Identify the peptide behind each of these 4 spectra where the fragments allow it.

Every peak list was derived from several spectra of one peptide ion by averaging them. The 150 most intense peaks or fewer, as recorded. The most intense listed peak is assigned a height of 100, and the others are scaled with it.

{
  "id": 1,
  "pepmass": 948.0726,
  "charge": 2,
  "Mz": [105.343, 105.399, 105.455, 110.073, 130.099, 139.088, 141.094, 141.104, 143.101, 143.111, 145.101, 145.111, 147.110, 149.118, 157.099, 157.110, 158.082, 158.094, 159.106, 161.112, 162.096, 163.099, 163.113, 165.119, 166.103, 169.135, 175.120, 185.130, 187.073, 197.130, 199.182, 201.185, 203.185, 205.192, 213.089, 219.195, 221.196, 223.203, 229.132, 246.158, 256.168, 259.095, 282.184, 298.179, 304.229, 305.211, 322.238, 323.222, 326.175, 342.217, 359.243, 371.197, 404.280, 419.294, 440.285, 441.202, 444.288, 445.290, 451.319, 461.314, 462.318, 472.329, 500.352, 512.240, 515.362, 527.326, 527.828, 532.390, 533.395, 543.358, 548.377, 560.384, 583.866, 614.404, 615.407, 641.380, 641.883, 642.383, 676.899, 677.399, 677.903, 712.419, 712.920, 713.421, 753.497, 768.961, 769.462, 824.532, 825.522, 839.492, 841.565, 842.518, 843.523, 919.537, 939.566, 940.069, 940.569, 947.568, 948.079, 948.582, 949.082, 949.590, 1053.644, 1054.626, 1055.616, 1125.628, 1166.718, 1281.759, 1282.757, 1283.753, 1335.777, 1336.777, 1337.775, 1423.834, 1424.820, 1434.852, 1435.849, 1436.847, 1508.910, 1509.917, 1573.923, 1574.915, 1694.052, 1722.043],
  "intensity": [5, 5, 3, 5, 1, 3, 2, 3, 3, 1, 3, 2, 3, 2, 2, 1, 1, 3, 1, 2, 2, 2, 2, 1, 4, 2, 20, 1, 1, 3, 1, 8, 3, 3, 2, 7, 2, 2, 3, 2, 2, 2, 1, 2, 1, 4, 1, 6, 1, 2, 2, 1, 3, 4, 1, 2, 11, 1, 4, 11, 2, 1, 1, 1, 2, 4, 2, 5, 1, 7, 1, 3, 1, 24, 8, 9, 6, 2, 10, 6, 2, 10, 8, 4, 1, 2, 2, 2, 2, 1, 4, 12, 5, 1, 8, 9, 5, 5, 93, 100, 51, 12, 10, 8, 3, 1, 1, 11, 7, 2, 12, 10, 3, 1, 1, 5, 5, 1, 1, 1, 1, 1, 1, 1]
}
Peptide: (itraq8)-RVPLAPDIDAAIIAR (confidence 99%)
Peak identities: 175.120 y1 +R, 246.158 y2 +A, 359.243 y3 +I, 472.329 y4 +I, 543.358 y5 +A, 614.404 y6 +A, 842.518 y8 +ID, 1125.628 y11 +APD, 1335.777 y13 +PL, 1434.852 y14 +V, 461.314 b1 +(itraq8)-R, 560.384 b2 +V, 841.565 b5 +PLA, 1053.644 b7 +PD, 527.326 b7^2, 1166.718 b8 +I, 583.866 b8^2, 1281.759 b9 +D, 641.380 b9^2, 676.899 b10^2 +A, 1423.834 b11 +A, 712.419 b11^2, 768.961 b12^2 +I, 157.110 y1-H2O, 158.094 y1-NH3, 229.132 y2-NH3, 342.217 y3-NH3, 753.497 b4-NH3, 824.532 b5-NH3, 532.390 a2, 939.566 parent-NH3^2, 948.079 parent^2, 169.135 internal-VP-CO, 185.130 internal-LA, 187.073 internal-DA, 197.130 internal-VP, 213.089 internal-PD, 256.168 internal-AAI, 282.184 internal-PLA, 326.175 internal-PDI, 371.197 internal-IDAA, 441.202 internal-PDID, 512.240 internal-PDIDA, 305.211 cleaved tag, 462.318 b1 iso1, 527.828 b7^2 iso1, 533.395 a2 iso1, 615.407 y6 iso1, 641.883 b9^2 iso1, 642.383 b9^2 iso2, 677.399 b10^2 iso1, 677.903 b10^2 iso2, 712.920 b11^2 iso1, 713.421 b11^2 iso2, 769.462 b12^2 iso1, 825.522 b5-NH3 iso1, 843.523 y8 iso1, 940.069 parent-NH3^2 iso1, 940.569 parent-NH3^2 iso2, 948.582 parent^2 iso1, 949.082 parent^2 iso2, 949.590 parent^2 iso3, 1282.757 b9 iso1, 1283.753 b9 iso2, 1336.777 y13 iso1, 1337.775 y13 iso2, 1424.820 b11 iso1, 1435.849 y14 iso1, 1436.847 y14 iso2

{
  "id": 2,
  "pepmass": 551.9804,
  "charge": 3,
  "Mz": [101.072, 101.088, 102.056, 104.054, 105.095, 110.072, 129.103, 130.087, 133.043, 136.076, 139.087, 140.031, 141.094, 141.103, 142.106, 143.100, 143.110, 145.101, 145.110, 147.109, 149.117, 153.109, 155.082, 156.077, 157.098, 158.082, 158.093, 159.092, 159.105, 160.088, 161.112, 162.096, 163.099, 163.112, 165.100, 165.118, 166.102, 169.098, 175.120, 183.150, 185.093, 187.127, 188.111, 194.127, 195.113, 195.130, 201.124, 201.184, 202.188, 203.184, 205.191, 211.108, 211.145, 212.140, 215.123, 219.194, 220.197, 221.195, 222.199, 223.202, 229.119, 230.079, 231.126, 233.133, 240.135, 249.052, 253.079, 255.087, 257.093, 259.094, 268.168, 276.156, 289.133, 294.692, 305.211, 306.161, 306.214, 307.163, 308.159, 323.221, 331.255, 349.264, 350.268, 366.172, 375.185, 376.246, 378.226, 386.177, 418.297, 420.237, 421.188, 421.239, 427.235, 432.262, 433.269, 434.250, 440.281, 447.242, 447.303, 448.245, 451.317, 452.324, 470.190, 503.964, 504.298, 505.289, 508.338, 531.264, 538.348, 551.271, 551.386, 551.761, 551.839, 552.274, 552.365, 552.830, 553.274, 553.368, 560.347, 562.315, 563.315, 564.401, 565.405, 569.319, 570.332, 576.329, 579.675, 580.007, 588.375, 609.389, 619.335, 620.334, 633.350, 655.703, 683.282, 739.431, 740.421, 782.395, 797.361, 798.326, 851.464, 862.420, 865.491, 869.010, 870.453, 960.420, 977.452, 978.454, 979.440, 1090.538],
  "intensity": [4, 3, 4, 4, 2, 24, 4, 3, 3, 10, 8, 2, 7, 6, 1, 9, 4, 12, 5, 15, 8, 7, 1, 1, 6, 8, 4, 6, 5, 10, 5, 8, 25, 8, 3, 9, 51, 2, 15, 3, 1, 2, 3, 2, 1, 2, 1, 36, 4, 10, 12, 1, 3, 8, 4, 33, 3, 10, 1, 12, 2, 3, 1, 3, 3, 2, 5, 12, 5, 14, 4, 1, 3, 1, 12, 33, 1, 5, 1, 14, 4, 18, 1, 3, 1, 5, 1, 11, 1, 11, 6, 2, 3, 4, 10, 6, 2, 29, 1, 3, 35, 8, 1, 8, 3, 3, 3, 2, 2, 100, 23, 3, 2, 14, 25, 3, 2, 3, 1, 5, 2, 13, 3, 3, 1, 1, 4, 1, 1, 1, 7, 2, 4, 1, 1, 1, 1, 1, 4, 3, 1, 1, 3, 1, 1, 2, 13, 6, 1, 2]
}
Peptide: (itraq8)-QEANN(deam)DILK(itraq8) (confidence 55%); alternatively (itraq8)-QEAN(deam)NDILK(itraq8) (confidence 35%)
Peak identities, assuming the first: 451.317 y1 +K(itraq8), 564.401 y2 +L, 433.269 b1 +(itraq8)-Q, 562.315 b2 +E, 633.350 b3 +A, 862.420 b5 +NN(deam), 977.452 b6 +D, 1090.538 b7 +I, 960.420 b6-NH3, 101.072 imm Q, 102.056 imm E, 305.211 cleaved tag, 306.214 cleaved tag iso1, 452.324 y1 iso1, 563.315 b2 iso1, 565.405 y2 iso1, 978.454 b6 iso1

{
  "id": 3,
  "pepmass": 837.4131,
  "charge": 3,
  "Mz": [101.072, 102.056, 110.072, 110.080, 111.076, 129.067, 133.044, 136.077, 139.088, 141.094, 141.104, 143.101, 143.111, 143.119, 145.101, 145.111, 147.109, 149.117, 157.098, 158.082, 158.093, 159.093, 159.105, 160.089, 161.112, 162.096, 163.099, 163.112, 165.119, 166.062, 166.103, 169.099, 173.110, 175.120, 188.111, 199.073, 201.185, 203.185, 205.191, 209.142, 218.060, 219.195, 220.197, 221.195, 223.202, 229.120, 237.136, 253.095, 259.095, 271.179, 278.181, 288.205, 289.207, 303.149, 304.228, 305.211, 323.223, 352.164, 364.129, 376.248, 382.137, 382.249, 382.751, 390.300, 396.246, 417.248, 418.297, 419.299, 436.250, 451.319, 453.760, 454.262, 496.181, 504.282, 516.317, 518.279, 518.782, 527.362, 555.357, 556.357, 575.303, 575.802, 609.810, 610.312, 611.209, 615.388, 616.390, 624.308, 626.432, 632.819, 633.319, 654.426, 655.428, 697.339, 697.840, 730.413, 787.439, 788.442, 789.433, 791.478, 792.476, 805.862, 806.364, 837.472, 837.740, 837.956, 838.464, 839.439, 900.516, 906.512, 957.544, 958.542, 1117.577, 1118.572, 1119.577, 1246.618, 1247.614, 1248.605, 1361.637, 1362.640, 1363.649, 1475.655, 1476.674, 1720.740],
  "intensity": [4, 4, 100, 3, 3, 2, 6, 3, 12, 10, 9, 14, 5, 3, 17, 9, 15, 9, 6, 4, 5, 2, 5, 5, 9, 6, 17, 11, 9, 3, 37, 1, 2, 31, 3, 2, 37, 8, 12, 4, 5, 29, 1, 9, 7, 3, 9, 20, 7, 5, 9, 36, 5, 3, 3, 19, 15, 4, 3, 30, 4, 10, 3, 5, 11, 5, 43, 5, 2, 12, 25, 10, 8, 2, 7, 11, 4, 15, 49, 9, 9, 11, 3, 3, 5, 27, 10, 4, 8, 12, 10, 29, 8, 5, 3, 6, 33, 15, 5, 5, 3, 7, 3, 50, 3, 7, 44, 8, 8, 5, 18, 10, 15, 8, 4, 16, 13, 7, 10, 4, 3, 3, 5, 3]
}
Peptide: (itraq8)-LHVHDENN(deam)EC(cam)GIGDVVEIR (confidence 95%)
Peak identities: 175.120 y1 +R, 288.205 y2 +I, 417.248 y3 +E, 516.317 y4 +V, 615.388 y5 +V, 730.413 y6 +D, 787.439 y7 +G, 900.516 y8 +I, 957.544 y9 +G, 1117.577 y10 +C(cam), 1246.618 y11 +E, 1361.637 y12 +N(deam), 418.297 b1 +(itraq8)-L, 555.357 b2 +H, 278.181 b2^2, 654.426 b3 +V, 791.478 b4 +H, 396.246 b4^2, 906.512 b5 +D, 453.760 b5^2, 518.279 b6^2 +E, 575.303 b7^2 +N, 632.819 b8^2 +N(deam), 697.339 b9^2 +E, 805.862 b11^2 +C(cam)G, 158.093 y1-NH3, 271.179 y2-NH3, 624.308 b8-NH3^2, 390.300 a1, 527.362 a2, 626.432 a3, 209.142 internal-HV-CO, 218.060 internal-C(cam)G, 229.120 internal-VE, 237.136 internal-HV, 253.095 internal-HD, 352.164 internal-VHD, 364.129 internal-HDE-H2O, 382.137 internal-HDE, 496.181 internal-HDEN, 102.056 imm E, 110.072 imm H, 133.044 imm C(cam), 305.211 cleaved tag, 111.076 imm H iso1, 289.207 y2 iso1, 419.299 b1 iso1, 454.262 b5^2 iso1, 518.782 b6^2 iso1, 556.357 b2 iso1, 575.802 b7^2 iso1, 616.390 y5 iso1, 633.319 b8^2 iso1, 655.428 b3 iso1, 697.840 b9^2 iso1, 788.442 y7 iso1, 789.433 y7 iso2, 792.476 b4 iso1, 806.364 b11^2 iso1, 958.542 y9 iso1, 1118.572 y10 iso1, 1119.577 y10 iso2, 1247.614 y11 iso1, 1248.605 y11 iso2, 1362.640 y12 iso1, 1363.649 y12 iso2

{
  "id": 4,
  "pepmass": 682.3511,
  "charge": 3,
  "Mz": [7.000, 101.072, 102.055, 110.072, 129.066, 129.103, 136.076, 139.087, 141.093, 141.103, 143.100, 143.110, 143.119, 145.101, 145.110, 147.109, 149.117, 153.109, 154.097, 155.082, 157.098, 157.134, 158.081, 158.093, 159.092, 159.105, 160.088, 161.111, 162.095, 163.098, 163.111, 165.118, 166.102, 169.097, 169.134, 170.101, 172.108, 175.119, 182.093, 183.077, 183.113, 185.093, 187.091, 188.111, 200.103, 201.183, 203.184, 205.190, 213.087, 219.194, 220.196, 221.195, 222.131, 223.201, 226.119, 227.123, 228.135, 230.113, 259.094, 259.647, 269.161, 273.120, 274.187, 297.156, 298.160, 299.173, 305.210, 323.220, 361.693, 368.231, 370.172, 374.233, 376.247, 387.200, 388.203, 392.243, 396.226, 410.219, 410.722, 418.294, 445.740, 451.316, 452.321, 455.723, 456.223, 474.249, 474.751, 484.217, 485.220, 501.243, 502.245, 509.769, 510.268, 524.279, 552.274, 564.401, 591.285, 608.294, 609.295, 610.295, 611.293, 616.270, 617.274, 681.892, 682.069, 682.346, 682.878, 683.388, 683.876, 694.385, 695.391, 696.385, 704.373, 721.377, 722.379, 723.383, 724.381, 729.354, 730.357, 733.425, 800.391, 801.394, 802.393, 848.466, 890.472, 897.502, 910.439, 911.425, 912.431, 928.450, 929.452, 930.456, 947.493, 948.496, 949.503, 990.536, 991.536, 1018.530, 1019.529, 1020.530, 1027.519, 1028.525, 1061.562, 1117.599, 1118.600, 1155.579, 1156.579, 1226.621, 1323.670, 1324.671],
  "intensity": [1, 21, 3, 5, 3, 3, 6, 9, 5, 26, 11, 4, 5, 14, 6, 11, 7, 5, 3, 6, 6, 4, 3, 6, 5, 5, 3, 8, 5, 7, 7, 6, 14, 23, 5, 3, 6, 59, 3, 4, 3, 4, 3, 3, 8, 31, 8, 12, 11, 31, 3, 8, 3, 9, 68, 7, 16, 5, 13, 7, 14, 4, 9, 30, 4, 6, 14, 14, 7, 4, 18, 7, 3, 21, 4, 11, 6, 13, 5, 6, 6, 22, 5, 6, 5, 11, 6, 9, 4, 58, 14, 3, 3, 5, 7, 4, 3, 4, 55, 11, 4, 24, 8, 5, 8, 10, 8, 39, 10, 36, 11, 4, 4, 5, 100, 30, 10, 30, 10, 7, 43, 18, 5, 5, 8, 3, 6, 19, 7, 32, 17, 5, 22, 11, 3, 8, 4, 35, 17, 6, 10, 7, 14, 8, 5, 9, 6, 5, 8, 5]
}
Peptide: (itraq8)-SC(cam)GLPAGAVQAIDNPDR (confidence 99%)
Peak identities: 175.119 y1 +R, 387.200 y3 +PD, 501.243 y4 +N, 616.270 y5 +D, 729.354 y6 +I, 800.391 y7 +A, 928.450 y8 +Q, 1027.519 y9 +V, 1155.579 y11 +GA, 1226.621 y12 +A, 1323.670 y13 +P, 392.243 b1 +(itraq8)-S, 552.274 b2 +C(cam), 609.295 b3 +G, 722.379 b4 +L, 890.472 b6 +PA, 947.493 b7 +G, 1018.530 b8 +A, 1117.599 b9 +V, 158.093 y1-NH3, 273.120 y2-NH3, 370.172 y3-NH3, 484.217 y4-NH3, 910.439 y8-H2O, 911.425 y8-NH3, 455.723 y8-H2O^2, 591.285 b3-H2O, 704.373 b4-H2O, 524.279 a2, 694.385 a4, 990.536 a8, 682.346 parent^3, 129.066 internal-AG, 141.103 internal-PA-CO, 169.097 internal-PA, 172.108 internal-QA-CO, 185.093 internal-PD-CO, 200.103 internal-QA, 213.087 internal-PD, 226.119 internal-PAG, 228.135 internal-VQ, 297.156 internal-PAGA, 299.173 internal-AVQ, 396.226 internal-PAGAV, 101.072 imm Q, 305.210 cleaved tag, 170.101 internal-PA iso1, 227.123 internal-PAG iso1, 298.160 internal-PAGA iso1, 388.203 y3 iso1, 456.223 y8-H2O^2 iso1, 485.220 y4-NH3 iso1, 502.245 y4 iso1, 610.295 b3 iso1, 611.293 b3 iso2, 617.274 y5 iso1, 695.391 a4 iso1, 696.385 a4 iso2, 723.383 b4 iso1, 724.381 b4 iso2, 730.357 y6 iso1, 801.394 y7 iso1, 802.393 y7 iso2, 912.431 y8-NH3 iso1, 929.452 y8 iso1, 930.456 y8 iso2, 948.496 b7 iso1, 949.503 b7 iso2, 991.536 a8 iso1, 1019.529 b8 iso1, 1020.530 b8 iso2, 1028.525 y9 iso1, 1118.600 b9 iso1, 1156.579 y11 iso1, 1324.671 y13 iso1

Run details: The sample originates from Escherichia coli. For these spectra the fragmentation method was HCD.